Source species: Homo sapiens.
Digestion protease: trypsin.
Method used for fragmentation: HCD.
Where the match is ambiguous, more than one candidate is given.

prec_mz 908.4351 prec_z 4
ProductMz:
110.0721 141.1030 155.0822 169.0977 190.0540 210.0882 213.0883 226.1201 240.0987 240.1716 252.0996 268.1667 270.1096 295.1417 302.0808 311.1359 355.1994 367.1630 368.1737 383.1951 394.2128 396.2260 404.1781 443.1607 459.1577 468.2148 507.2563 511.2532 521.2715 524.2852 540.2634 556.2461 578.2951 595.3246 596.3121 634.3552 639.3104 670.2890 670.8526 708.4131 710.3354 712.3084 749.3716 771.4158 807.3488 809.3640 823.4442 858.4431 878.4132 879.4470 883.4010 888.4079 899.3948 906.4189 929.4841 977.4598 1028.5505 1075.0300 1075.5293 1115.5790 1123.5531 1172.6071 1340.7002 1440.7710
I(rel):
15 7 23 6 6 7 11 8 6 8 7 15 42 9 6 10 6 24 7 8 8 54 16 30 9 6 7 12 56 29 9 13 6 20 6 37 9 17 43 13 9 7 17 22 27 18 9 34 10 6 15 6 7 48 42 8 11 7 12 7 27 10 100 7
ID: [+42.0106]-MDPGLQQALNGM[+15.9949]APPGDTAMHVPAGSVASHLGTTSR - 90%
Elemental formula: C151H244N46O52S3 | Monoisotopic mass: 3629.7025 Da | Share of listed intensity explained: 69% | Source protein: Tumor necrosis factor ligand superfamily member 8 (TNFSF8, P32971) | Position in protein: 1-36 | Residues the ladder does not order: M1-G4, Q6-A8, L9-A13, P15-V22, P23-A24, G32-R36
Identified fragments: 110.07 [immonium H], 141.10 [internal AP-CO], 155.08 [internal PG], 169.10 [internal AP], 213.09 [internal DP], 226.12 [internal PAG], 268.17 [internal PGL], 270.11 [internal DPG], 367.16 [internal PPGD], 368.17 [internal MHV], 383.20 [internal DPGL], 396.23 [internal PGLQ], 443.16 [b4], 521.27 [y5], 524.29 [internal PGLQQ], 556.25 [b5], 578.30 [y12-NH3++], 595.32 [internal PGLQQA], 634.36 [y6], 670.85 [y14++], 749.37 [y23+++], 771.42 [y7], 858.44 [y8], 883.40 [b8], 929.48 [y9], 1028.55 [y10], 1075.03 [y22++], 1075.53 [y22++ iso1], 1115.58 [y11], 1123.55 [y23++], 1172.61 [y12], 1340.70 [y14]